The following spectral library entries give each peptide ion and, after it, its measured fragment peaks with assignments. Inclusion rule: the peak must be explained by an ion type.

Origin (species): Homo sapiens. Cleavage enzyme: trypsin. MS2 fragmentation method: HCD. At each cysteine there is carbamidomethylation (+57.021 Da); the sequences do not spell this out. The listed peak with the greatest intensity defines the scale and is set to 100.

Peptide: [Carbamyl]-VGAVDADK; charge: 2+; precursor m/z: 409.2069
200.103 11.5 b2
228.134 9.4 int. GAV
244.129 5.5 y2-H2O
262.140 10.6 y2
271.140 3.3 b3
286.138 2.8 int. AVD
333.177 16.4 y3
401.166 2.8 int. VDAD
448.204 26.7 y4
547.273 20.8 y5
618.309 14.5 y6
657.326 1.6 y7-H2O
675.331 100.0 y7
Confidence: confident